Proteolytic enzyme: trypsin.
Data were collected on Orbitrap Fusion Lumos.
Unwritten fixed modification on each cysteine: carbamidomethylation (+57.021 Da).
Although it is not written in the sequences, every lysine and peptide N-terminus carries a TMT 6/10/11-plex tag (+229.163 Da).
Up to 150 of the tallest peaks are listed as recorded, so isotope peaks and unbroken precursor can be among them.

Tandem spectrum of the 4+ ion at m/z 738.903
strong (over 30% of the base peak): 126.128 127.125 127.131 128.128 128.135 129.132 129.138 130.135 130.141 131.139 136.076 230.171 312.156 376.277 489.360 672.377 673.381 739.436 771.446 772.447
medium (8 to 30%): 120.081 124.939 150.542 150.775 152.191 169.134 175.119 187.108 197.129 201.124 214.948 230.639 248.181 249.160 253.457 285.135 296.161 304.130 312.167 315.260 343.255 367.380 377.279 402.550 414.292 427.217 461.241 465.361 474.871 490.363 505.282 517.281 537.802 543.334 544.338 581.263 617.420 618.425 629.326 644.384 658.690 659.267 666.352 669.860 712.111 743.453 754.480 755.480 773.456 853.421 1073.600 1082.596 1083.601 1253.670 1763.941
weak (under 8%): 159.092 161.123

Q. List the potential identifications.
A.
- LAEEVPVDVASYLYTGDFHQLK (0.99)

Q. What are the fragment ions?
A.
y1	376.277
y2	489.360
y3	617.420
y4	754.480
y7	1073.600
b1	343.255
b2	414.292
b3	543.334
b4	672.377
b5	771.446
b8	1082.596
a1	315.260
a4	644.384
a5	743.453
int. VP-CO	169.134
int. VP	197.129
int. FH	285.135
int. PVD	312.156
F immonium	120.081
Y immonium	136.076
whole tag	230.171
reporter	126.128
reporter	127.125
reporter	127.131
reporter	128.128
reporter	128.135
reporter	129.132
reporter	129.138
reporter	130.135
reporter	130.141
reporter	131.139
y1 M+1	377.279
y2 M+1	490.363
b3 M+1	544.338
y3 M+1	618.425
b4 M+1	673.381
y4 M+1	755.480
b5 M+1	772.447
b5 M+2	773.456
b8 M+1	1083.601

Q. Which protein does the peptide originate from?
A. Metabotropic glycine receptor (Gpr158, Q8C419), residues 74 to 95.